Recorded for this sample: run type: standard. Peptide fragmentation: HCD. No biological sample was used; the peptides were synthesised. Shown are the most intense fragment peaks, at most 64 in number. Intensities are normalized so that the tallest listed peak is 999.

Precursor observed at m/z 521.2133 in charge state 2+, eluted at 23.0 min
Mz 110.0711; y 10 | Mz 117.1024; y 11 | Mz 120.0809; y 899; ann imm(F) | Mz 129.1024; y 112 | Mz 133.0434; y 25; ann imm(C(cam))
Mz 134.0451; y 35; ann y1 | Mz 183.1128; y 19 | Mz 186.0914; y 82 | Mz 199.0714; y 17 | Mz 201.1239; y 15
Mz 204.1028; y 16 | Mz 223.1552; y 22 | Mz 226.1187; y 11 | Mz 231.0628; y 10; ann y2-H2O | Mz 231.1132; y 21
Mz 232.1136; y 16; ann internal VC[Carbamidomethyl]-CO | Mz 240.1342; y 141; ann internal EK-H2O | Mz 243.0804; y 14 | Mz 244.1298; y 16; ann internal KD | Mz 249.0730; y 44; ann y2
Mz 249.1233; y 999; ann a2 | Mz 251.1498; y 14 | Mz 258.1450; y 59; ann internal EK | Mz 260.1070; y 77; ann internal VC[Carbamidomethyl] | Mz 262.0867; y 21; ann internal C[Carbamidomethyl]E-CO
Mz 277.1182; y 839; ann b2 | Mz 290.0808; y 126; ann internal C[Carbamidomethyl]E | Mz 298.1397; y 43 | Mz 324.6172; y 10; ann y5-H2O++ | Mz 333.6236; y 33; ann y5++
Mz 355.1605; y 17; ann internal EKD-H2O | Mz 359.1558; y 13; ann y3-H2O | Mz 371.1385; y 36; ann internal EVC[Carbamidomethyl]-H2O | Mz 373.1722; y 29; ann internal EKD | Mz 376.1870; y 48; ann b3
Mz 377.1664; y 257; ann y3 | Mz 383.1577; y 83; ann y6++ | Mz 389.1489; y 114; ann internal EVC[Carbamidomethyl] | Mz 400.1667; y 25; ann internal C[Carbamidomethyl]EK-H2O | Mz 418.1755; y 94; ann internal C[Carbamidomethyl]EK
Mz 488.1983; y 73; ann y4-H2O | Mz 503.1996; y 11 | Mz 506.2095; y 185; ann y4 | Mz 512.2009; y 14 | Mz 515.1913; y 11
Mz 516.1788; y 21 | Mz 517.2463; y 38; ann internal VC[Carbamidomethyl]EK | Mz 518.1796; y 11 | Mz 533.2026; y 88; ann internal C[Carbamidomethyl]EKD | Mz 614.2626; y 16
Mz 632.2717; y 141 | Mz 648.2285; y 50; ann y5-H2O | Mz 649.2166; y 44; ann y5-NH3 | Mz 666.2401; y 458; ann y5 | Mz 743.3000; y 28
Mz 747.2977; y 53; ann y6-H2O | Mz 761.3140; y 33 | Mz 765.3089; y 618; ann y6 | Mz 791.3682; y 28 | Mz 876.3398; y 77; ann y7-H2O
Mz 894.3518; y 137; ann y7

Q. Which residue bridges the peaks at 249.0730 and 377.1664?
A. A difference of 128.0934 is observed; it matches lysine (K), residue mass 128.0950.

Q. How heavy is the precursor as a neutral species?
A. Using (m/z − 1.00728) × 2, the mass is 1040.412 Da.

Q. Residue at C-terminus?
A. That is aspartate (D).

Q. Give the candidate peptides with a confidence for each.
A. FEVC[Carbamidomethyl]EKDD 99%

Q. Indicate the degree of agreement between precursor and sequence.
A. 0.0 ppm, based on a calculated m/z of 521.2133.

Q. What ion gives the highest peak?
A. The ion a2 accounts for m/z 249.1233: the first 2 residues (FE), charge 1+, minus CO.